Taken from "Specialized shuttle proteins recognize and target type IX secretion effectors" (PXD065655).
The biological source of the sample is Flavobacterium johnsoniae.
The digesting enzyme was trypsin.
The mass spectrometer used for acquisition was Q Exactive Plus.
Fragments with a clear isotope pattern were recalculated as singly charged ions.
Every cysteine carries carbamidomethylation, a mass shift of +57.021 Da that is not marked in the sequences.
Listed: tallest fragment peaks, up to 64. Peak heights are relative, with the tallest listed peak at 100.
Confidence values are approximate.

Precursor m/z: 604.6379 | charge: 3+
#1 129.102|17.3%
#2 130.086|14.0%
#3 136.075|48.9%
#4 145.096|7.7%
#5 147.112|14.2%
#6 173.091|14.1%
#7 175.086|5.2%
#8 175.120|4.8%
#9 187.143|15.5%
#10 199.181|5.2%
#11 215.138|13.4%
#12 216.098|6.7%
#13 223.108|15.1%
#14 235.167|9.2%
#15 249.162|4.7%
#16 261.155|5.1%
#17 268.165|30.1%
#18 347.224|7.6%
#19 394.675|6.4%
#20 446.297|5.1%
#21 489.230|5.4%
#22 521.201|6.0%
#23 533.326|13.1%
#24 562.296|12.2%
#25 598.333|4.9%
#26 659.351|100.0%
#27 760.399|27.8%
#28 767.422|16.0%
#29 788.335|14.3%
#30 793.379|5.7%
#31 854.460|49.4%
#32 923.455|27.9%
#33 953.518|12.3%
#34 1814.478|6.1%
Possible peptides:
  ITSENNEAVSYASVSIK: 99%
Modifications: none; Molecular formula: C77H126N20O30; Calculated monoisotopic mass: 1810.8949 Da; Intensity explained: 44%; Protein: Iron complex outermembrane recepter protein (SAMN05444388_11214, A0A1M5TRN1); Neutral mass: 1810.892 Da; Stretches of unproven order: I1-T2, S3-E7, Y11-A12, S15-I16
What each peak is: 147.112 is y1 | 347.224 is y3 | 446.297 is y4 | 533.326 is y5 | 767.422 is y7 | 854.460 is y8 | 953.518 is y9 | 215.138 is b2 | 788.335 is b7 | 129.102 is y1-H2O | 130.086 is y1-NH3 | 187.143 is a2 | 136.075 is Y immonium